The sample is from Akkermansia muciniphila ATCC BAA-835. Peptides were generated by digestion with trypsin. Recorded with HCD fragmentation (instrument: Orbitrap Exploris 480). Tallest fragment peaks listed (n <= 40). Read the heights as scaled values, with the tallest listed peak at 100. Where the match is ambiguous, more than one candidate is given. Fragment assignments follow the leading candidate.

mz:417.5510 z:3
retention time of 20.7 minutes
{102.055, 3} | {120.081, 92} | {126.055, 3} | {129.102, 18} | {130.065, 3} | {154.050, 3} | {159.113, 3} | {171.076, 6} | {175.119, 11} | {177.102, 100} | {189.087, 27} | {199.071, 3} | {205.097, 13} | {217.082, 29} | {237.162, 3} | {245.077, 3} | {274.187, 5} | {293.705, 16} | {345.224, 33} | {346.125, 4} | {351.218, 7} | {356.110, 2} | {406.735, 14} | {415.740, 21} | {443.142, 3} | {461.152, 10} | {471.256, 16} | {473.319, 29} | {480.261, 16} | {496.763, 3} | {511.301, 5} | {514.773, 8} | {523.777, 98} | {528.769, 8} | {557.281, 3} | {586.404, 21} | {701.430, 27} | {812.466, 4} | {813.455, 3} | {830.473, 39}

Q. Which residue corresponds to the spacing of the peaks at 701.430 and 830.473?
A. Between the peaks lies a gap of 129.043, matching glutamate (E), for which the residue mass is 129.043.

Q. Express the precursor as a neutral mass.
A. Taking the proton mass 1.00728 off the m/z and then multiplying by 3 gives 1249.631 Da.

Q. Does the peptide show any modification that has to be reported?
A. No modifications to list.

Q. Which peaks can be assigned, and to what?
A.
175.119	y1
274.187	y2
345.224	y3
473.319	y4
237.162	y4(2+)
586.404	y5
293.705	y5(2+)
701.430	y6
351.218	y6(2+)
830.473	y7
415.740	y7(2+)
480.261	y8(2+)
523.777	y9(2+)
205.097	b2
812.466	y7-H2O
406.735	y7-H2O(2+)
471.256	y8-H2O(2+)
514.773	y9-H2O(2+)
177.102	a2
189.087	int. SE-CO
199.071	int. SE-H2O
217.082	int. SE
245.077	int. ED
346.125	int. SEE
461.152	int. SEED
102.055	E immonium
120.081	F immonium

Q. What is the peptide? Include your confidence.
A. GFSEEDLKAVR, high, 99%

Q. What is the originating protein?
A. Acyl-[acyl-carrier-protein]--UDP-N-acetylglucosamine O-acyltransferase (lpxA, B2ULY0), residues 201 to 211.

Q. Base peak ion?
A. The signal at m/z 177.102 is annotated a2: the first 2 residues (GF), charge 1+, minus CO.

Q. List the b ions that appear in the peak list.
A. b2.

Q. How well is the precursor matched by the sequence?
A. Calculation gives m/z 417.5507, hence an error of +0.7 ppm.